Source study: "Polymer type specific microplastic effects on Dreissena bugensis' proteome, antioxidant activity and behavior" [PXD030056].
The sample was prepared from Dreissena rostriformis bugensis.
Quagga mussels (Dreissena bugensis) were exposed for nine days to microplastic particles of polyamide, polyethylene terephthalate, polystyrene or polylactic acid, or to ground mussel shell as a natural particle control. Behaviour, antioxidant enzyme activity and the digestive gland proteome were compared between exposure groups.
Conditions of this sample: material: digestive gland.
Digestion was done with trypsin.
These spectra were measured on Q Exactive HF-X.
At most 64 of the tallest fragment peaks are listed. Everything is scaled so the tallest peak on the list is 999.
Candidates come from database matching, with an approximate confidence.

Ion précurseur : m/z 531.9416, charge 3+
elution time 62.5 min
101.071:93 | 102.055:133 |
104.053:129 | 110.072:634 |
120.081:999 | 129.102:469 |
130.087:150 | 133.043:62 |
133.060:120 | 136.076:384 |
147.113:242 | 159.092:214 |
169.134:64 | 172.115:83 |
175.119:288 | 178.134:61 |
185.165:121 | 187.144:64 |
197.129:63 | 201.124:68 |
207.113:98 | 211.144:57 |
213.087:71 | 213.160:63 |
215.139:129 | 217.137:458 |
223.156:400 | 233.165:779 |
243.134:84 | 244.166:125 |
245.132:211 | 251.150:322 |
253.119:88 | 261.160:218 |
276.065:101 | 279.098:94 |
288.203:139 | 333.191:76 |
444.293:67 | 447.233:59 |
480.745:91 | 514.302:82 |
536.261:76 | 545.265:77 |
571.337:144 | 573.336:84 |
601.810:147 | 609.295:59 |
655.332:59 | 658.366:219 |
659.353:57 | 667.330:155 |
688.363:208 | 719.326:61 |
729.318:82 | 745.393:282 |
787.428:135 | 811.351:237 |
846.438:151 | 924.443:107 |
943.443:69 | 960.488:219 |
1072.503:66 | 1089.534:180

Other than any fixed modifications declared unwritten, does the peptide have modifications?
None to report.

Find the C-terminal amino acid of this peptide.
Lysine [K].

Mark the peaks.
120.081 imm. F, 233.165 a2+, 129.102 y1-H2O+, 217.137 int. IM-CO, 745.393 y7+, 147.113 y1+, 960.488 y9+, 658.366 y6+, 261.160 b2+, 245.132 int. IM, 1089.534 y10+, 667.330 y12++, 846.438 y8+, 130.087 y1-NH3+, 601.810 y11++, 571.337 y5+, 102.055 imm. E, 215.139 int. LE-CO, 104.053 imm. M, 480.745 y9++, 243.134 int. LE, 514.302 y4+, 545.265 y10++, 536.261 y10-H2O++, 943.443 y9-NH3+, 1072.503 y10-NH3+

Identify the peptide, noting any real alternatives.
{"FIMLENTSSGPNRK": 0.99}

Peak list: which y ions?
y1, y4, y5, y6, y7, y8, y9, y10, y11 and y12.

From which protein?
Intermediate filament protein (DPMN_150080, A0A9D4FH12, Dreissena polymorpha), residues 528 to 541.

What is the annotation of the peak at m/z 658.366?
Peak m/z 658.366 -> y6+: the last 6 residues (SGPNRK), charge 1+.